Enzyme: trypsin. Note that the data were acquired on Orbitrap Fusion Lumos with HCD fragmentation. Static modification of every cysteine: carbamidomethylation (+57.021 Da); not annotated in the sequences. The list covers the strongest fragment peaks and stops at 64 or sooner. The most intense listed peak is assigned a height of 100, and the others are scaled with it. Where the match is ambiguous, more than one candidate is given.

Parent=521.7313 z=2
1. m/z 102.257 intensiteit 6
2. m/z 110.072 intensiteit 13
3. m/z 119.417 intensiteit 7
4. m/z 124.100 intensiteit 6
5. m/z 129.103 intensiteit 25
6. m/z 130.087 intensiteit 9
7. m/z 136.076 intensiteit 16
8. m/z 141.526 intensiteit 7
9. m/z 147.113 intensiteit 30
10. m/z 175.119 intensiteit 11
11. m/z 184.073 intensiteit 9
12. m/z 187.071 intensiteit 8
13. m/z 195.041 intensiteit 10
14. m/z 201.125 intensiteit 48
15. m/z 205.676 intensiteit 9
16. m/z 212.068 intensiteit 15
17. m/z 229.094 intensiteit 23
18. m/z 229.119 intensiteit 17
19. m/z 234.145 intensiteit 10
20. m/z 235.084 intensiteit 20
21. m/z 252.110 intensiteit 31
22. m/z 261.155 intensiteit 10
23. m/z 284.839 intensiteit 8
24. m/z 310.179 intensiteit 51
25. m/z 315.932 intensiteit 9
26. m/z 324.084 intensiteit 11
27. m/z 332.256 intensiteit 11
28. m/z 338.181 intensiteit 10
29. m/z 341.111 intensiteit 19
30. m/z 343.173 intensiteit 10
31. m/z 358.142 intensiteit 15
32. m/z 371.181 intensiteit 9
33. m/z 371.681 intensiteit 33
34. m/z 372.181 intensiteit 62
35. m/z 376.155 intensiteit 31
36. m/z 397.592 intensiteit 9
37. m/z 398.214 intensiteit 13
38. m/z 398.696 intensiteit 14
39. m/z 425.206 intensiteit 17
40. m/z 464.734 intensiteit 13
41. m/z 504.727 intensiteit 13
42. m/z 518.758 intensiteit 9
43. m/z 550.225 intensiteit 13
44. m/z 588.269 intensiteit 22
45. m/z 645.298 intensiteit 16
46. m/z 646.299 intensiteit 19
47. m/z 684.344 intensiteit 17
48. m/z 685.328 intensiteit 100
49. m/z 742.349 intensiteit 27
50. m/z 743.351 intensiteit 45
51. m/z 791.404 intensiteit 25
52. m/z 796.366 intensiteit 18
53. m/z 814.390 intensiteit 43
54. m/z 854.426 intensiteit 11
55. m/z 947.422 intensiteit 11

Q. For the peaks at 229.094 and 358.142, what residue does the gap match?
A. Here the gap is 129.048, a match for glutamate (E) with its residue mass of 129.043.

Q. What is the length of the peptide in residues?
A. Its length is 8 residues.

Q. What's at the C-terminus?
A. Lysine, K.

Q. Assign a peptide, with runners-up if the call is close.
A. NNEPYDYK, confident, 99%

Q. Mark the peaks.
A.
y5	685.328
y2	310.179
internal PYD	376.155
y1	147.113
y1-H2O	129.103
b2	229.094
y4	588.269
b3-NH3	341.111
y6-H2O	796.366
y3	425.206
imm Y	136.076
b3	358.142
b2-NH3	212.068
y1-NH3	130.087

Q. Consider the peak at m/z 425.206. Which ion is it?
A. For m/z 425.206, the assignment is y3: the last 3 residues (DYK), charge 1+.

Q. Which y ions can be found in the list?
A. y1, y2, y3, y4 and y5.

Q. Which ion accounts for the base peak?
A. For m/z 685.328, the assignment is y5: the last 5 residues (PYDYK), charge 1+.

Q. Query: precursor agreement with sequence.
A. The computed m/z is 521.7274; the error is therefore +7.4 ppm.